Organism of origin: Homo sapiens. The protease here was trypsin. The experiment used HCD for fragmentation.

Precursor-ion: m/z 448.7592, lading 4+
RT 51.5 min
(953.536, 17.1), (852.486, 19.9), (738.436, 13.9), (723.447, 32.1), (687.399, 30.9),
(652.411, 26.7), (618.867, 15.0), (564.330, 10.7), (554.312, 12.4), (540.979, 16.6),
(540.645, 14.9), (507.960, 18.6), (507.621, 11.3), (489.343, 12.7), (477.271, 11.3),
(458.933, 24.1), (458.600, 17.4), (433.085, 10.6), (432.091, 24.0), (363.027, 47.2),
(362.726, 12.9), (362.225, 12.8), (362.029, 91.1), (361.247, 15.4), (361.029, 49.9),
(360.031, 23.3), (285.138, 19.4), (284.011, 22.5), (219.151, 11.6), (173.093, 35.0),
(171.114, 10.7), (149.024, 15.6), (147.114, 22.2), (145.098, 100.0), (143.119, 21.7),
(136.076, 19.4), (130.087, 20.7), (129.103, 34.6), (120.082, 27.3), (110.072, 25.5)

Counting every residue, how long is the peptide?
16 amino acid residues.

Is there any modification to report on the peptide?
Negative.

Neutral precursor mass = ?
By the relation M = (m/z − 1.00728) × 4, M is 1791.008 Da.

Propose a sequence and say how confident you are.
TAVFHGLLTEAYKTLK
Posterior probability: 99%

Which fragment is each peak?
147.11 is y1 +K; 361.25 is y3 +TL; 489.34 is y4 +K; 652.41 is y5 +Y; 723.45 is y6 +A; 362.23 is y6²⁺; 852.49 is y7 +E; 953.54 is y8 +T; 477.27 is y8²⁺; 618.87 is y11²⁺ +GLL; 687.40 is y12²⁺ +H; 458.60 is y12³⁺; 507.62 is y13³⁺ +F; 540.65 is y14³⁺ +V; 564.33 is y15³⁺ +A; 173.09 is b2 +TA; 129.10 is y1-H2O; 130.09 is y1-NH3; 145.10 is a2; 143.12 is AV-CO internal; 171.11 is AV internal; 285.14 is FH internal; 110.07 is imm H; 120.08 is imm F; 136.08 is imm Y; 458.93 is y12³⁺+i; 507.96 is y13³⁺+i; 540.98 is y14³⁺+i

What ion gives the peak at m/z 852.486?
It is y7 at m/z 852.486: the last 7 residues (EAYKTLK), charge 1+.

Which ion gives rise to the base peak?
The peak at m/z 145.098 is the ion a2, which here means the first 2 residues (TA), charge 1+, minus CO.